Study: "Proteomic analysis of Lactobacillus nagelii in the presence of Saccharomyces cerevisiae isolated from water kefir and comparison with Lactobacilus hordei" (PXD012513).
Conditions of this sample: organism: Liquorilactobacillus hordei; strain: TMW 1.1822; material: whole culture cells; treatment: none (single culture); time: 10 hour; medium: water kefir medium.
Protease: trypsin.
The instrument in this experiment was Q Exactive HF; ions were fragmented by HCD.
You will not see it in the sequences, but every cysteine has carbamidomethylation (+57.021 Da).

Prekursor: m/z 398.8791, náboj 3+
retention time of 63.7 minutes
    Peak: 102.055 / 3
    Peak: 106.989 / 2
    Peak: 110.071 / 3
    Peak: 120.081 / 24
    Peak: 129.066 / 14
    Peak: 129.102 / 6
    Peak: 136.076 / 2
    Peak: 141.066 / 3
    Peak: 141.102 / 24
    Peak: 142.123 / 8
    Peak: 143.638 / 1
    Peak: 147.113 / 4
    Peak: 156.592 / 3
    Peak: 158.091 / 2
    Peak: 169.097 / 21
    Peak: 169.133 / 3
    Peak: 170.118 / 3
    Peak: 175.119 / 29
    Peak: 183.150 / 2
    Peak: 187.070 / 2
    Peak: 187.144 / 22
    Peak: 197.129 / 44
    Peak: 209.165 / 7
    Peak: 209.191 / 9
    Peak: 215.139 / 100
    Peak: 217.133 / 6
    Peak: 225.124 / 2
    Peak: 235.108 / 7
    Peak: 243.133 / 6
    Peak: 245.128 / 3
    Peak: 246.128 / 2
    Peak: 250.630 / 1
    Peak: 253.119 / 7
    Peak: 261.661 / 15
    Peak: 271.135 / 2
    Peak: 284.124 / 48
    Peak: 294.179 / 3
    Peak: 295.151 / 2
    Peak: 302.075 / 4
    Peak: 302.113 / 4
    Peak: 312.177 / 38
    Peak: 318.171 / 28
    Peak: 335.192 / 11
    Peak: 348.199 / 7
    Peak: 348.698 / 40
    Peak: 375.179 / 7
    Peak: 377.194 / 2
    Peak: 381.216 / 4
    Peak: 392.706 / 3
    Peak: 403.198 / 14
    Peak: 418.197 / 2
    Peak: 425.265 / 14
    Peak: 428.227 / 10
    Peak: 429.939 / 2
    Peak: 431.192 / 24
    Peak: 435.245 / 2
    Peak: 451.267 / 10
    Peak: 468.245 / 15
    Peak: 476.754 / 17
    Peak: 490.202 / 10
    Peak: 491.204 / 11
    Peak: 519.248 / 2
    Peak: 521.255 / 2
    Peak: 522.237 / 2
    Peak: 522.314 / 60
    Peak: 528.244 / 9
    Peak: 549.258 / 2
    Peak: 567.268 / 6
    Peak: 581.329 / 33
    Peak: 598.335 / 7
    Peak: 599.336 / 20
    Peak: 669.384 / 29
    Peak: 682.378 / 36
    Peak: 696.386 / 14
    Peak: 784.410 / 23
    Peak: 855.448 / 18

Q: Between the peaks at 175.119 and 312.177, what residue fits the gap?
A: Taking the difference yields 137.058, in agreement with histidine (H), residue mass 137.059.

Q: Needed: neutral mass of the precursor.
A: 1193.615 Da, where the mass equals 3 times (m/z − 1.00728).

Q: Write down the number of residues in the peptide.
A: 10 residues.

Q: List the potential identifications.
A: EIPADFPIHR (99%)

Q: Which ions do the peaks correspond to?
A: 102.055 = a1+ | 110.071 = imm. H | 120.081 = imm. F | 141.102 = internal PA-CO | 156.592 = y2++ | 158.091 = y1-NH3+ | 169.097 = internal PA | 175.119 = y1+ | 187.070 = internal AD | 215.139 = a2+ | 217.133 = internal FP-CO | 225.124 = b2-H2O+ | 243.133 = b2+ | 245.128 = internal FP | 261.661 = y4++ | 284.124 = internal PAD | 295.151 = y2-NH3+ | 312.177 = y2+ | 318.171 = y8+++ | 335.192 = y5++ | 392.706 = y6++ | 425.265 = y3+ | 428.227 = y7++ | 431.192 = internal PADF | 468.245 = y8-NH3++ | 476.754 = y8++ | 522.314 = y4+ | 528.244 = internal PADFP | 669.384 = y5+ | 784.410 = y6+ | 855.448 = y7+